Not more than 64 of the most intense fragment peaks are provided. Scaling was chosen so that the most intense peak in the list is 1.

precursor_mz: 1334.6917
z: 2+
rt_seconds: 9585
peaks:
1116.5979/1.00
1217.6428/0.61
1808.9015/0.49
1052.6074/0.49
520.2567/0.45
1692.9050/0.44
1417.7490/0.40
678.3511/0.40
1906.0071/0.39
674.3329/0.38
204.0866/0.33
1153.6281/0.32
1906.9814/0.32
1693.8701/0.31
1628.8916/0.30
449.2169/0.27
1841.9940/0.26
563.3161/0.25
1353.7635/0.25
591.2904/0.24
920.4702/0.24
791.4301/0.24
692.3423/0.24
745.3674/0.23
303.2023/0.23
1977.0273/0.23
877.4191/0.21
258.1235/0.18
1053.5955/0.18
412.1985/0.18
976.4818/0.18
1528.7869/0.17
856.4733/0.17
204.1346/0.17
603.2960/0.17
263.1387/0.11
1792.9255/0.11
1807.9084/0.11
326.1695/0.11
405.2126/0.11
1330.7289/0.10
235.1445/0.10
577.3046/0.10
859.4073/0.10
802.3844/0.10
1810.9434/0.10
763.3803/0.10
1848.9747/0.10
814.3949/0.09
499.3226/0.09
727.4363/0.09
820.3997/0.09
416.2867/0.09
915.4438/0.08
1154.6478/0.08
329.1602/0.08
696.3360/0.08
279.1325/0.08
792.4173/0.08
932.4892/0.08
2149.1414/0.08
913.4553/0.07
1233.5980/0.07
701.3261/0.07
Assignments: 204.1346 y(2) +GK | 303.2023 y(3) +V | 416.2867 y(4) +I | 563.3161 y(5) +M(+15.99) | 678.3511 y(6) +D | 791.4301 y(7) +I | 920.4702 y(8) +E | 1116.5979 y(10) +PV | 1217.6428 y(11) +T | 1330.7289 y(12) +I | 1417.7490 y(13) +S | 1692.9050 y(15) +FQ | 1848.9747 y(17) +GV | 1906.0071 y(18) +G | 1977.0273 y(19) +A | 2149.1414 y(21) +AT | 263.1387 b(2) +YV | 449.2169 b(3) +W | 520.2567 b(4) +A | 591.2904 b(5) +A | 692.3423 b(6) +T | 763.3803 b(7) +A | 820.3997 b(8) +G | 877.4191 b(9) +G | 976.4818 b(10) +V | 499.3226 y(5)-CH4SO | 727.4363 y(7)-CH4SO | 856.4733 y(8)-CH4SO | 1353.7635 y(13)-CH4SO | 1528.7869 y(14)-NH3 | 1628.8916 y(15)-CH4SO | 1841.9940 y(18)-CH4SO | 674.3329 b(6)-H2O | 745.3674 b(7)-H2O | 802.3844 b(8)-H2O | 859.4073 b(9)-H2O | 1233.5980 b(12)-H2O | 235.1445 a(2) | 258.1235 int(WA) | 326.1695 int(PVE) | 329.1602 int(WAA)
Potential peptides:
  YVWAATAGGVFQSITPVEIDM(+15.99)IVGK [99%]
Mods: oxidation on M21; Calculated mass: 2667.3618 Da; Precursor error: +2.6 ppm; Species: Mus musculus

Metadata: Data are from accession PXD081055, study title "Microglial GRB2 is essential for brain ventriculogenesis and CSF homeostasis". In terms of species, the sample is from Mus musculus. Conditions of this sample: material: whole brain; genotype: microglia-specific Grb2 knockout (Cx3cr1-Cre Grb2 fl/fl); health: hydrocephalus. Protein digestion was performed with trypsin. Measured on Q Exactive Plus (HCD).